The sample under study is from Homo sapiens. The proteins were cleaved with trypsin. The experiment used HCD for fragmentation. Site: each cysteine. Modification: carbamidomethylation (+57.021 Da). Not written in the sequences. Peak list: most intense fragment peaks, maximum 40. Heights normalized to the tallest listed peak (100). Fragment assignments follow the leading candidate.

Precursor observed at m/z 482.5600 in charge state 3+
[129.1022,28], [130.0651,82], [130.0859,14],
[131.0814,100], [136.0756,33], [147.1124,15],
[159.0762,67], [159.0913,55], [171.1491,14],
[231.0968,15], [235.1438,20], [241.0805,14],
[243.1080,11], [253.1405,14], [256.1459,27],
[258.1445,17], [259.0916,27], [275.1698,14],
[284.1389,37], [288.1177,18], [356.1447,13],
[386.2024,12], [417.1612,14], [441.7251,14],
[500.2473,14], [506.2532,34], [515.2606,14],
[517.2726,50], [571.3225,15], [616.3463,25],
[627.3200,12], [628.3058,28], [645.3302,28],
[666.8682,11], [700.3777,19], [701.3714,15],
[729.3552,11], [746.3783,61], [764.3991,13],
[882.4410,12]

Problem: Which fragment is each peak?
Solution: [(129.1022, "y1-H2O"), (130.0859, "y1-NH3"), (131.0814, "a2"), (147.1124, "y1"), (159.0762, "b2"), (159.0913, "immonium W"), (231.0968, "int. EE-CO"), (241.0805, "int. EE-H2O"), (243.1080, "int. QN"), (256.1459, "int. PW-CO"), (258.1445, "y2-NH3"), (259.0916, "int. EE"), (275.1698, "y2"), (284.1389, "int. PW"), (288.1177, "b3"), (356.1447, "int. EEP"), (386.2024, "y3-NH3"), (417.1612, "b4"), (500.2473, "y4-NH3"), (506.2532, "y8-H2O++"), (515.2606, "y8++"), (517.2726, "y4"), (628.3058, "y5-NH3"), (645.3302, "y5"), (729.3552, "y6-NH3"), (746.3783, "y6")]

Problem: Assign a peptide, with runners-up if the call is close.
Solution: SAEEPWTQNQQK
Certainty: 99%

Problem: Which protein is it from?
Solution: DnaJ homolog subfamily C member 1 (DNAJC1, Q96KC8), residues 492 to 503.

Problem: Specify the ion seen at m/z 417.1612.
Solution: m/z 417.1612 is labelled b4, which refers to the first 4 residues (SAEE), charge 1+.